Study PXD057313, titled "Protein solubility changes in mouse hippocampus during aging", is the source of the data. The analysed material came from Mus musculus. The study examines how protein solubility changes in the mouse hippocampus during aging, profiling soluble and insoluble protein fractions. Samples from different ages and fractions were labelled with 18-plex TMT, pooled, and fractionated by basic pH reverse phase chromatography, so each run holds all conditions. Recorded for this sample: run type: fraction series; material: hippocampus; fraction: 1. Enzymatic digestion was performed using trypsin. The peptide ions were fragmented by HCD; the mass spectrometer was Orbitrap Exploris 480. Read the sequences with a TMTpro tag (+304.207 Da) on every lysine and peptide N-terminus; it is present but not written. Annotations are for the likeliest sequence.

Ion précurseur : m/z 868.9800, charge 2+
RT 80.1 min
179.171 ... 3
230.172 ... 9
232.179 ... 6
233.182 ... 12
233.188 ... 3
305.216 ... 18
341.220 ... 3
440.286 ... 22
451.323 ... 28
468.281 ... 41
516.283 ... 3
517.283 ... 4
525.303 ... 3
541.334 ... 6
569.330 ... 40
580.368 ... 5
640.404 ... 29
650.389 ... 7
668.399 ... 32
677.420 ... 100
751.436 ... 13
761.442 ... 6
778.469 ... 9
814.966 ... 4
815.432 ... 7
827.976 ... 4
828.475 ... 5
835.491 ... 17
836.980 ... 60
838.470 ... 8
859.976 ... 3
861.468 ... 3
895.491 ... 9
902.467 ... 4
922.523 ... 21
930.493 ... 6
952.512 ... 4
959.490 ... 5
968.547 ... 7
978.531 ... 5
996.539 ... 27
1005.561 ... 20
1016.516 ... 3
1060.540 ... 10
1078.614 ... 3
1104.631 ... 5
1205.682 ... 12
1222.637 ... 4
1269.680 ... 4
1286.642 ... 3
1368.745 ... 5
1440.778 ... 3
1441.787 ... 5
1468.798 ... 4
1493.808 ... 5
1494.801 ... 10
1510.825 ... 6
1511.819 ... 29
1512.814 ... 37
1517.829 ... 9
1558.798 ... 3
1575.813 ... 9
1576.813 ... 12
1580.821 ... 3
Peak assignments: [(451.323, "y1"), (580.368, "y2"), (677.420, "y3"), (778.469, "y4"), (835.491, "y5"), (922.523, "y6"), (1269.680, "y9"), (468.281, "b1"), (569.330, "b2"), (668.399, "b3"), (815.432, "b4"), (902.467, "b5"), (959.490, "b6"), (1060.540, "b7"), (1286.642, "b9"), (761.442, "y4-17"), (1005.561, "y7-64"), (1104.631, "y8-64"), (1205.682, "y9-64"), (650.389, "b3-18"), (751.436, "b4-64"), (838.470, "b5-64"), (895.491, "b6-64"), (996.539, "b7-64"), (1222.637, "b9-64"), (440.286, "a1"), (541.334, "a2"), (640.404, "a3"), (836.980, "parent-64^2+"), (859.976, "parent-18^2+"), (305.216, "intact tag")]
Shortlist:
* YTVM[Oxidation]SGTPEK (firm, 99%)
Modified residues: oxidation on M4 | Molecular formula: C64[13C]14H127N13[15N]4O24S | Precursor error: +8.2 ppm | Bond coverage: 9 of 9 | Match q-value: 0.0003 | Precursor neutral mass: 1735.945 Da